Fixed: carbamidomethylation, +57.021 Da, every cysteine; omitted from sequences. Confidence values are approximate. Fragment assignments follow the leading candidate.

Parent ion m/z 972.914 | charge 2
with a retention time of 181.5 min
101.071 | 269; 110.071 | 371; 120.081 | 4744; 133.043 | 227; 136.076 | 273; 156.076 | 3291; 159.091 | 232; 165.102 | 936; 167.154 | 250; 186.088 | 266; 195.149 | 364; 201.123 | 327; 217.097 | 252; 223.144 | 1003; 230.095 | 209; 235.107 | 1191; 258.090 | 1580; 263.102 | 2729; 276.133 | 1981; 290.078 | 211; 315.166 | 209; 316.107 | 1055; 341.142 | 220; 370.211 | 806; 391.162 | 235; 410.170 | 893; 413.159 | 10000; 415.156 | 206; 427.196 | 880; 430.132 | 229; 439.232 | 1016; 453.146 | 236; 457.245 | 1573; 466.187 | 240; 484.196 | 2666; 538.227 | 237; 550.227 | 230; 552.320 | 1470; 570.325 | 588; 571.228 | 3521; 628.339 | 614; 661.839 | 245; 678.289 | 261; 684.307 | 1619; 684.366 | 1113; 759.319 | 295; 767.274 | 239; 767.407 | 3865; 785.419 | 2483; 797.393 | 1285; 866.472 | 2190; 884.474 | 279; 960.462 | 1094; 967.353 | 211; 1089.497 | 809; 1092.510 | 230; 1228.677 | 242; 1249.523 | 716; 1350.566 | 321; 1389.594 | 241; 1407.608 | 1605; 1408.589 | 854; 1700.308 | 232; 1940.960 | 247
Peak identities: Q immonium at 101.071; H immonium at 110.071; F immonium at 120.081; C(cam) immonium at 133.043; Y immonium at 136.076; y_1 at 156.076; internal QG at 186.088; internal LS at 201.123; internal PC-28 at 230.095; a_2 at 235.107; internal PC at 258.090; b_2 at 263.102; internal FQ at 276.133; internal CE at 290.078; y_2 at 316.107; internal N[+0.9840]FQ at 391.162; b_3 at 410.170; y_3 at 413.159; internal CEY at 453.146; y_4-18 at 466.187; y_4 at 484.196; b_4 at 538.227; y_5 at 571.228; b_6-18 at 678.289; y_6 at 684.307; y_13-18(2+) at 759.319; y_7 at 797.393; y_8 at 960.462; b_8-18 at 967.353; y_9 at 1089.497; y_10 at 1249.523; y_11 at 1350.566; y_12-18 at 1389.594; y_12 at 1407.608
Peptide matches:
  FN[+0.9840]FQGTCEYLLSAPCH (firm, 99%)
Theoretical neutral mass: 1943.8182 Da
Backbone bonds with an ion: 14 of 15
From protein: IgGFc-binding protein (FCGBP, Q9Y6R7)
Organism: Homo sapiens
Precursor neutral mass: 1943.813 Da
Stretches of unproven order: F1-N2

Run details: Sample from Homo sapiens. Recorded for this sample: material: colorectal tissue, microdissected cells (FFPE); clinical group: normal mucosa. Peptide fragmentation: HCD.